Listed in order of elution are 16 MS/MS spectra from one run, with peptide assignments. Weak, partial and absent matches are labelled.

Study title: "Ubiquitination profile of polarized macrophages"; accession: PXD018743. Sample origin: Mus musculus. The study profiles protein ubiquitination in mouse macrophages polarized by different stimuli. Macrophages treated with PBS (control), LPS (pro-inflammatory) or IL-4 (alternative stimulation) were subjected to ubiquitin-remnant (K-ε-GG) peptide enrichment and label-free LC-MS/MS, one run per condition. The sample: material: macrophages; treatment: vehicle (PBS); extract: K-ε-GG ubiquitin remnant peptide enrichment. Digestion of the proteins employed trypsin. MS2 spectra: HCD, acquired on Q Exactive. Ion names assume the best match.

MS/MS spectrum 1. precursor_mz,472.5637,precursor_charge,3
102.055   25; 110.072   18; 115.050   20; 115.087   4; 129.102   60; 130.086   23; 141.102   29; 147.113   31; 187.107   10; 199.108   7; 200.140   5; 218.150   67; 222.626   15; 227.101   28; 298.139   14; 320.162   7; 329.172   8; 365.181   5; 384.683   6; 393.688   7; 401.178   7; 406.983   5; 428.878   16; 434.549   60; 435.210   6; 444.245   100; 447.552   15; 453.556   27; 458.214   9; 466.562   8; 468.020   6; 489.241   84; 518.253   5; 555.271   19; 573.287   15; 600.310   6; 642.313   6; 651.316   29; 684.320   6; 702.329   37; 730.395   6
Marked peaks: 147.11 y(1) +K | 218.15 y(2) +A | 444.25 y(4) +PE | 222.63 y(4)^2 | 573.29 y(5) +E | 702.33 y(6) +E | 401.18 b(3) +DRE | 129.10 y(1)-18 | 130.09 y(1)-17 | 200.14 y(2)-18 | 555.27 y(5)-18 | 684.32 y(6)-18 | 642.31 y(10)-17^2 | 466.56 p-18^3 | 298.14 internal-PEA | 102.06 imm E
Putative peptide: DREAK[GG]EEPEAK
How sure: 98%
Other candidates: none
Mods: a diglycine remnant of ubiquitin on K5

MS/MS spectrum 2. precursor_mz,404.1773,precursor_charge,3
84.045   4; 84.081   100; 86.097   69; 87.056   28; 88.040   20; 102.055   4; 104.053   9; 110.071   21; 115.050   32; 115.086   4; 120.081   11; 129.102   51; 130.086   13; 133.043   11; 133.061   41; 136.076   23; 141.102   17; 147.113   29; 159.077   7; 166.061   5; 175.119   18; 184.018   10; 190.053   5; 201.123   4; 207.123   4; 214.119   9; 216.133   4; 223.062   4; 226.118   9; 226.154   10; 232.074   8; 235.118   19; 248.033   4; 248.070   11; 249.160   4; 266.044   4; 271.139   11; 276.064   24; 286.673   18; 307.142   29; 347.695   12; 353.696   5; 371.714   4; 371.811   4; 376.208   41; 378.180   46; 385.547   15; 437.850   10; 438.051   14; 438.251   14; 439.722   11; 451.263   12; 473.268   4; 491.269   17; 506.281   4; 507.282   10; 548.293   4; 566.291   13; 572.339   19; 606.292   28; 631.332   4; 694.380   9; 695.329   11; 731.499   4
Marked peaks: 147.11 y(1) +K | 307.14 y(2) +C[Carbamidomethyl] | 378.18 y(3) +A | 491.27 y(4) +L | 606.29 y(5) +D | 276.06 b(2) +DC[Carbamidomethyl] | 129.10 y(1)-18 | 130.09 y(1)-17 | 88.04 a(1) | 248.07 a(2) | 84.08 imm K-17 | 86.10 imm L/I | 133.04 imm C(cam)
Putative peptide: DC[Carbamidomethyl]SK[GG]DLAC[Carbamidomethyl]K
How sure: 95%
Other candidates: none
Mods: carbamidomethylation on C2, a diglycine remnant of ubiquitin on K4 and carbamidomethylation on C8

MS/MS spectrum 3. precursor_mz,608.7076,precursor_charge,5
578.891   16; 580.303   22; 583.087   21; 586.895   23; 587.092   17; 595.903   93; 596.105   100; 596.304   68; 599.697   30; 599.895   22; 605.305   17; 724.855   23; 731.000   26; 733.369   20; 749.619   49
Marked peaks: none
Putative peptide: none found

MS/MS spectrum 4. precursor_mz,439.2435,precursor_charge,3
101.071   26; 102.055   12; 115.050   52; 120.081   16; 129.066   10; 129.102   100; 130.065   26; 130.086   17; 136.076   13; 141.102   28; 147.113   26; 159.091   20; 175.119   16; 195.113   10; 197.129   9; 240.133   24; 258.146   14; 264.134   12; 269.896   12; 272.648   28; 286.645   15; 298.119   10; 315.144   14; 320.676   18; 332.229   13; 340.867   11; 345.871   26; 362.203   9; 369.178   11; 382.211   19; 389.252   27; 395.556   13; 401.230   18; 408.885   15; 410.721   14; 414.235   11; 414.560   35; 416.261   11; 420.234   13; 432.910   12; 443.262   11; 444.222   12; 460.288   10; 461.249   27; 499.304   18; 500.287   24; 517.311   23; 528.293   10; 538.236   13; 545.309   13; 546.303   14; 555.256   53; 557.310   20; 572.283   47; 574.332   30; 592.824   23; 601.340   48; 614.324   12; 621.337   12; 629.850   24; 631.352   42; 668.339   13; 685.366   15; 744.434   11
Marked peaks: 147.11 y(1) +K | 574.33 y(4) +K[GG]AN | 601.34 y(9)^2 | 401.23 y(9)^3 | 614.32 b(5) | 129.10 y(1)-18 | 130.09 y(1)-17 | 557.31 y(4)-17 | 685.37 y(5)-17 | 592.82 y(9)-17^2 | 101.07 imm Q | 159.09 imm W
Putative peptide: NSILWQK[GG]ANK
How sure: 50%
Other candidates: another sequence or form [50%]

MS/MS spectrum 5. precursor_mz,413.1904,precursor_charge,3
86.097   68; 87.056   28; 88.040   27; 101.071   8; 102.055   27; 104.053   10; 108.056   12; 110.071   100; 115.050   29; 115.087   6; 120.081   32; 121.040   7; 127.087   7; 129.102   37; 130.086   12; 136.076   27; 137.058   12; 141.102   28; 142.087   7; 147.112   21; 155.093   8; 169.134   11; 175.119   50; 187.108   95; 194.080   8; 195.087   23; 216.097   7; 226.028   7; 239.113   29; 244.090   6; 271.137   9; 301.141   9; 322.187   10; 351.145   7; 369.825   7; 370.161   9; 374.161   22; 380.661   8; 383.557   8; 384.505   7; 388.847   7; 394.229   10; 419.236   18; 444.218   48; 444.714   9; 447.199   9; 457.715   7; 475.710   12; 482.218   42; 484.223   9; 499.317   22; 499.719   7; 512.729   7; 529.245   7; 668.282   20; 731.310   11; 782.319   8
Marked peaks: none
Putative peptide: unknown

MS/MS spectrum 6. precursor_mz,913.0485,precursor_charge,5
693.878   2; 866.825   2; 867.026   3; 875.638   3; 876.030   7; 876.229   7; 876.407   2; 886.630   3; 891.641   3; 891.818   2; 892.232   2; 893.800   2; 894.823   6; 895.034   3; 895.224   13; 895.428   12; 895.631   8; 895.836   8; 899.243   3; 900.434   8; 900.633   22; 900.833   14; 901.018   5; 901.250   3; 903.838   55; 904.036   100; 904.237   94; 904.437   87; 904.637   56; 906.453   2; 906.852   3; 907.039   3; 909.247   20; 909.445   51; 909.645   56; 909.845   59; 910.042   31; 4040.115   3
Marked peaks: none
Putative peptide: unassigned

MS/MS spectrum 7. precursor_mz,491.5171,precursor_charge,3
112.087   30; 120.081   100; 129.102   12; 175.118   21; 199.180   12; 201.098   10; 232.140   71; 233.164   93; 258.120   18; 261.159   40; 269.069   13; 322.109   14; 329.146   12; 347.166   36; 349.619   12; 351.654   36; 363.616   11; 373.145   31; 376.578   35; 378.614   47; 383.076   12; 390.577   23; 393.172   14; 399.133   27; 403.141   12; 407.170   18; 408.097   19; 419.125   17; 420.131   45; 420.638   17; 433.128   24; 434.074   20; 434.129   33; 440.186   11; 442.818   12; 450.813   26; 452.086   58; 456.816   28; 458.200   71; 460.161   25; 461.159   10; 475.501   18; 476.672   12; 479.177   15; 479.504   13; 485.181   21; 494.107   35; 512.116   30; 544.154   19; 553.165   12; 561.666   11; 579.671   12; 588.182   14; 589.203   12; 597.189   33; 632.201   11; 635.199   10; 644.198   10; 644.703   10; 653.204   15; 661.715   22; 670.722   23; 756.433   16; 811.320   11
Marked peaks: none
Putative peptide: no peptide assigned

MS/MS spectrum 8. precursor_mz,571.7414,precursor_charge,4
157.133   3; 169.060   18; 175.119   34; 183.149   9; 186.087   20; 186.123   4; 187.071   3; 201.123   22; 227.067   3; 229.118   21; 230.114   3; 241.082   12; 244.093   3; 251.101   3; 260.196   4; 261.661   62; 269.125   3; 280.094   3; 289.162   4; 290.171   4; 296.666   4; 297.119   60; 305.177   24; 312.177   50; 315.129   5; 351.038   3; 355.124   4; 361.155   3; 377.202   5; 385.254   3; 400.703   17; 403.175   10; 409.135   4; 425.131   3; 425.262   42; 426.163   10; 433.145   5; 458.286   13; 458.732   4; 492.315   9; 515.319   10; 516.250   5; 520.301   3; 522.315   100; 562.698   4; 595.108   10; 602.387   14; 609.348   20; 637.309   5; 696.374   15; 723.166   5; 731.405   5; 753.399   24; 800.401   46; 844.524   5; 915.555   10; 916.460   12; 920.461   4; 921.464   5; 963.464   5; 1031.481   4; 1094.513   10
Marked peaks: none
Putative peptide: none found

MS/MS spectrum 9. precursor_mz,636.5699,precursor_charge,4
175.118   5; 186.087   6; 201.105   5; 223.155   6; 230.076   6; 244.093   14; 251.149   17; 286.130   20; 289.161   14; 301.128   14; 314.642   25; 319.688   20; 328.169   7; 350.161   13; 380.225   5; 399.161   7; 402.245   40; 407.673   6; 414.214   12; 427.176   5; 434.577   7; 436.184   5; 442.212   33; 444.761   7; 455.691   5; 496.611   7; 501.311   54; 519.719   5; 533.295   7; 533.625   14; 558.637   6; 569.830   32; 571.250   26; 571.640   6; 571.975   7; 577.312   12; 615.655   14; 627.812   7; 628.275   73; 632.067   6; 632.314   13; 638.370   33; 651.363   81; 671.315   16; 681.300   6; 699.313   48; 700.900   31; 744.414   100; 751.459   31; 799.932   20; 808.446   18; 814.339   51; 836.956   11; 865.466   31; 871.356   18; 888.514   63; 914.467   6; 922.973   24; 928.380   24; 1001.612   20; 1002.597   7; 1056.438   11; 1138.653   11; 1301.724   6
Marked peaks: none
Putative peptide: not identified

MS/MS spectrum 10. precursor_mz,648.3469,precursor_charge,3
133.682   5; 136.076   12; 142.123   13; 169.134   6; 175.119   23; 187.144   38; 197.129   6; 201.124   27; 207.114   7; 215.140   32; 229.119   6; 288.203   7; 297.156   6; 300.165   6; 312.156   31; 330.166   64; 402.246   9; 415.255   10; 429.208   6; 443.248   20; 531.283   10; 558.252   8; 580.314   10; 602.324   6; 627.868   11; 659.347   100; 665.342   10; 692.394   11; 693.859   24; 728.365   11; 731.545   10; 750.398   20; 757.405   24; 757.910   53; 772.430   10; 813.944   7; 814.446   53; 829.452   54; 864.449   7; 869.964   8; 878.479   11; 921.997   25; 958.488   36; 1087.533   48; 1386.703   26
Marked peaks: none
Putative peptide: none found

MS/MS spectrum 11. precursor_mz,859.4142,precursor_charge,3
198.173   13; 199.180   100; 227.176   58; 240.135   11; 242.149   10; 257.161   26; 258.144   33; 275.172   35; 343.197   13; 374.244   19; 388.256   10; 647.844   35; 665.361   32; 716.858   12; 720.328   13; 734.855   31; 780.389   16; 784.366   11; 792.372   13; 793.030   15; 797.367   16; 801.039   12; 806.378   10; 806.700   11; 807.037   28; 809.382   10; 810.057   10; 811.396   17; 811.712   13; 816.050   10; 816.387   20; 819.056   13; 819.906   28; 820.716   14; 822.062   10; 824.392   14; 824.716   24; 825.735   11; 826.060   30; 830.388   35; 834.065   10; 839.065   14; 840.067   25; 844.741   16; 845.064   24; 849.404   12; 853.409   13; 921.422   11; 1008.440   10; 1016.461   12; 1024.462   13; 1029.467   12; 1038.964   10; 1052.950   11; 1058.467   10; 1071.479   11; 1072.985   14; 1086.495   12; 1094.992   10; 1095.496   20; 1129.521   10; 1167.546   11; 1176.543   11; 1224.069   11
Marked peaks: none
Putative peptide: unidentified

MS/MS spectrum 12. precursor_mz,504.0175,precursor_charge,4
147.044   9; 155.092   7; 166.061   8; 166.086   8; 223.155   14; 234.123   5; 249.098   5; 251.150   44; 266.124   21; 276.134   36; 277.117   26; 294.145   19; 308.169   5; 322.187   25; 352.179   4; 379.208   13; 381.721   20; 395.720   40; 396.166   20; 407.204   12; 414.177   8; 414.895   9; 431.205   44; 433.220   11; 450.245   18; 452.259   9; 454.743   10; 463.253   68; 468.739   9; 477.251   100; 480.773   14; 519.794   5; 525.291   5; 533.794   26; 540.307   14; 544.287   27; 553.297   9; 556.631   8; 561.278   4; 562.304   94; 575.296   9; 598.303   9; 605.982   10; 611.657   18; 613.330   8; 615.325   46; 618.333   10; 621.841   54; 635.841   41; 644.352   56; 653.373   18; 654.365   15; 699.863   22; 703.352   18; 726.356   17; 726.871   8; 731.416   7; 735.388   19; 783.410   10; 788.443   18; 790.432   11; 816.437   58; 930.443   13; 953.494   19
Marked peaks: none
Putative peptide: not identified

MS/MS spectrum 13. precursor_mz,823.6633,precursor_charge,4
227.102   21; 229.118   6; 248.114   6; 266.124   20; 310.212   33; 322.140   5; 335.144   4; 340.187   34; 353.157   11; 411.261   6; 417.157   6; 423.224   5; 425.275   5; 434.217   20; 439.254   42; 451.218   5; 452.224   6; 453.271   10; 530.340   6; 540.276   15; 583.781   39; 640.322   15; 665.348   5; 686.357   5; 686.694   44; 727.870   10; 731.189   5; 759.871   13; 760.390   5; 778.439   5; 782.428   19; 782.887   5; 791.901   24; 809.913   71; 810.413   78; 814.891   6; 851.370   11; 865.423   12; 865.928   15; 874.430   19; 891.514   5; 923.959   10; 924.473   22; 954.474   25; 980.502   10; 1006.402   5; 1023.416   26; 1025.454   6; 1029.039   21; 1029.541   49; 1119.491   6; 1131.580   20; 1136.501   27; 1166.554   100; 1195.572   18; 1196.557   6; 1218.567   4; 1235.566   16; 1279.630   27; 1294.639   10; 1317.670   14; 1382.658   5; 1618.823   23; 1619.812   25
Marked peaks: none
Putative peptide: no peptide assigned

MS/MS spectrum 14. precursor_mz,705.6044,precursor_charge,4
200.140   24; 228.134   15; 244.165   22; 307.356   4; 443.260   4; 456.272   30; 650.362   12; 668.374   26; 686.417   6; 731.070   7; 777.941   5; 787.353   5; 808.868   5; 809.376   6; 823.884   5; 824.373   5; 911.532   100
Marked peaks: none
Putative peptide: no reliable match

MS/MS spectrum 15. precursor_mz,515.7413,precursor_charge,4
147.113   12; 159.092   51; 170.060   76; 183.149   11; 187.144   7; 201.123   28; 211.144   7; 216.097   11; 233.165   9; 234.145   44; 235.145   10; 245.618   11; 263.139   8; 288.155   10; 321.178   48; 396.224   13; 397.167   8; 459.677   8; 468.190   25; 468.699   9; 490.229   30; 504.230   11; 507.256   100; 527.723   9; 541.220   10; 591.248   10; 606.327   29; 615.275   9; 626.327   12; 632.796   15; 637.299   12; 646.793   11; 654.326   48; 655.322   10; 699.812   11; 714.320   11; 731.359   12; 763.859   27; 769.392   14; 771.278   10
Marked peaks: none
Putative peptide: no peptide assigned

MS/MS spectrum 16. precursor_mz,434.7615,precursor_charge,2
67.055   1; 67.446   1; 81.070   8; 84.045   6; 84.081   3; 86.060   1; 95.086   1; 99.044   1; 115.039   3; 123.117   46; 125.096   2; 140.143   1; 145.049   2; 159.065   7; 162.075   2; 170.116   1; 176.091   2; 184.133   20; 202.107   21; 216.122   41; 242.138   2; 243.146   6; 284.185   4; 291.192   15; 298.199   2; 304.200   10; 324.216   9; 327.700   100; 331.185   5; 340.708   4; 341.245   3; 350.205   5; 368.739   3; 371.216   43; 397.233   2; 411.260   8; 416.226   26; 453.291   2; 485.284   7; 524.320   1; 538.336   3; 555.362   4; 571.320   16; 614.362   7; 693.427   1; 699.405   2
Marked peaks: none
Putative peptide: not identified